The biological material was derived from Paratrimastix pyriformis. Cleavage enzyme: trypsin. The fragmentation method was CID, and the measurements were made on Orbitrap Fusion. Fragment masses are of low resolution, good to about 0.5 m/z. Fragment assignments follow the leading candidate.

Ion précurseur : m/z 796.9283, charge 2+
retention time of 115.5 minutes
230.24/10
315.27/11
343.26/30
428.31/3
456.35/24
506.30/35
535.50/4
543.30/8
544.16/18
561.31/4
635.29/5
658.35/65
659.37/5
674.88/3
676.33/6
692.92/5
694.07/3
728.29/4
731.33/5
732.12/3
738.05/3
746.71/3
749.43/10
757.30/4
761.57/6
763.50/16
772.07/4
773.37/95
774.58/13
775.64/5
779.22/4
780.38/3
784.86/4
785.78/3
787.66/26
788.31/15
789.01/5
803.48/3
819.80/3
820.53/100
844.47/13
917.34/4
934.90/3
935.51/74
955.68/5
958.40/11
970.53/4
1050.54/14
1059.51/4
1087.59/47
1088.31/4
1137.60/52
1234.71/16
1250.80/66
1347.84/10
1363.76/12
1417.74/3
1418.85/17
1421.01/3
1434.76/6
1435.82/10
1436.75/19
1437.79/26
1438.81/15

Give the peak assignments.
y(4)+ = 506.30, y(5)+ = 635.29, y(6)+ = 749.43, y(7)+ = 820.53, y(8)+ = 935.51, y(9)+ = 1050.54, y(10)+ = 1137.60, y(11)+ = 1250.80, b(1)+ = 343.26, b(2)+ = 456.35, b(3)+ = 543.30, b(4)+ = 658.35, b(5)+ = 773.37, b(6)+ = 844.47, b(7)+ = 958.40, b(8)+ = 1087.59, b(9)+ = 1234.71, b(10)+ = 1347.84, b(11)+ = 1418.85, y(6)-H2O+ = 731.33, y(7)-NH3+ = 803.48, a(1)+ = 315.27, a(2)+ = 428.31, a(8)+ = 1059.51, b(4)+ 13C = 659.37

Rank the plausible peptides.
[TMT6plex]-LLSDDANEFLAR (prob. 99%)

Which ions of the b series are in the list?
b1, b2, b3, b4, b5, b6, b7, b8, b9, b10 and b11.